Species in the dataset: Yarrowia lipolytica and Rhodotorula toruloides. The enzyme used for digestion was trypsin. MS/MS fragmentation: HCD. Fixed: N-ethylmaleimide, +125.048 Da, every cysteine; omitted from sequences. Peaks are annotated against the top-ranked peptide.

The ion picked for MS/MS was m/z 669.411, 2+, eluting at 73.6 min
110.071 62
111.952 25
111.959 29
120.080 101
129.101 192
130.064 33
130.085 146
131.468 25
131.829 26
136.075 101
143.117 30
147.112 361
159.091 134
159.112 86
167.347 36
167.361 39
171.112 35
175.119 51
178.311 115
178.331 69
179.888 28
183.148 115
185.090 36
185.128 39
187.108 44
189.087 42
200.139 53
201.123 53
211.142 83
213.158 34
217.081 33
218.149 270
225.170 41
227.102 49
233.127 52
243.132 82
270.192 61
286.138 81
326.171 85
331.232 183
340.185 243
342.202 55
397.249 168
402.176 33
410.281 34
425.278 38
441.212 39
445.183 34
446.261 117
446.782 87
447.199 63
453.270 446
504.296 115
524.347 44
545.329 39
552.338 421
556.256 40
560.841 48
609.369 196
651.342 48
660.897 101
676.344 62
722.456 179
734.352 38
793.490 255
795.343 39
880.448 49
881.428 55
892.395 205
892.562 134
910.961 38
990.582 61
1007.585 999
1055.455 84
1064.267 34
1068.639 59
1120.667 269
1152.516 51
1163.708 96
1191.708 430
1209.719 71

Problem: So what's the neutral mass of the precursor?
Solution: It comes to 1336.807 Da, via (m/z − 1.00728) × 2.

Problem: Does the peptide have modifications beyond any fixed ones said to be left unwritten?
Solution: No, none to report.

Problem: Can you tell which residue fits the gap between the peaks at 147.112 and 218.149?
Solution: The spacing of 71.037 matches alanine (A), whose residue mass is 71.037.

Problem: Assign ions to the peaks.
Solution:
m/z 147.112: y1 +K
m/z 218.149: y2 +A
m/z 331.232: y3 +L
m/z 446.261: y4 +D
m/z 545.329: y5 +V
m/z 1068.639: y10
m/z 270.192: b2 +RL
m/z 609.369: b5 +PLE
m/z 722.456: b6 +I
m/z 793.490: b7 +A
m/z 397.249: b7^2+
m/z 892.562: b8 +V
m/z 446.782: b8^2+
m/z 1007.585: b9 +D
m/z 504.296: b9^2+
m/z 1120.667: b10 +L
m/z 560.841: b10^2+
m/z 1191.708: b11 +A
m/z 129.101: y1-18
m/z 130.085: y1-17
m/z 200.139: y2-18
m/z 201.123: y2-17
m/z 1163.708: y11-18
m/z 660.897: p-17^2+
m/z 143.117: int(AV-28)
m/z 171.112: int(AV)
m/z 183.148: int(LP-28)
m/z 185.128: int(IA)
m/z 211.142: int(LP)
m/z 243.132: int(LE)
m/z 286.138: int(AVD)
m/z 340.185: int(PLE)
m/z 453.270: int(LPLE)

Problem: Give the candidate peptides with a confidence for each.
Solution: RLPLEIAVDLAK
Confidence in the match: 0.99

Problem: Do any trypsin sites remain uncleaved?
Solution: Yes, 1: after R1.

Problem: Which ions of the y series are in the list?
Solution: y1, y2, y3, y4, y5 and y10.

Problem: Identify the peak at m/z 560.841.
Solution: m/z: 560.841 | Ion: b10^2+ | Description: the first 10 residues (RLPLEIAVDL), charge 2+

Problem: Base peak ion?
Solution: m/z 1007.585 = b9; the first 9 residues (RLPLEIAVD), charge 1+.